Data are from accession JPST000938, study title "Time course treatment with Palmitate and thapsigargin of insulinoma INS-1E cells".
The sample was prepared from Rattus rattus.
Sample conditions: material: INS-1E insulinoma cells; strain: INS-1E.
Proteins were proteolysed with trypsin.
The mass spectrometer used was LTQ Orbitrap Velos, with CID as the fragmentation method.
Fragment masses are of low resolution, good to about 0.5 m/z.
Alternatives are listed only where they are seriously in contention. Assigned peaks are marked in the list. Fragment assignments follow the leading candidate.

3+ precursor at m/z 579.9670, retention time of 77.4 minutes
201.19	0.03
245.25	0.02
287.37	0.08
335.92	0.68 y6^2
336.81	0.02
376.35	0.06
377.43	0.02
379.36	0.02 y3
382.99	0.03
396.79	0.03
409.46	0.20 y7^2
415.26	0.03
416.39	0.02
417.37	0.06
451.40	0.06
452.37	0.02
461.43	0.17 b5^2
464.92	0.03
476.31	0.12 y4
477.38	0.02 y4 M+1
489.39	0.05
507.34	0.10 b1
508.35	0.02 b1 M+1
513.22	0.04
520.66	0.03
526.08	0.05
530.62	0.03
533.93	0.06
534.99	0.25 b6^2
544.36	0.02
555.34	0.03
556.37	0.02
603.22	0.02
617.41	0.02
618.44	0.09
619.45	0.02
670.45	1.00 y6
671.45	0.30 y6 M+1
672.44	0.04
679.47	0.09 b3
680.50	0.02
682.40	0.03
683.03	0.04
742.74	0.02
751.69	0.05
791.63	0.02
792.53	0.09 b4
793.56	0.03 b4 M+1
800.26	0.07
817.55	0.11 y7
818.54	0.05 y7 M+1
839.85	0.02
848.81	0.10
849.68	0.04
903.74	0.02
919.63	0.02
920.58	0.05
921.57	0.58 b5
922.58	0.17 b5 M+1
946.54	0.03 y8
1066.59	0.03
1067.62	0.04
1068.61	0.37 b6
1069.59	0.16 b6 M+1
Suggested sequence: (itraq8)-W(ox)GDIEFPPPFGR
Probability correct: 0.90
Modified residues: an iTRAQ 8-plex tag on the N-terminus and oxidation on W1 | Theoretical neutral mass: 1736.8829 Da | Cleavages seen: 7 of 11 | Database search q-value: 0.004 | Protein match: ATP-citrate synthase (Acly, P16638) | Protein positions: 233-244 | Residues the ladder does not order: G2-D3, F10-R12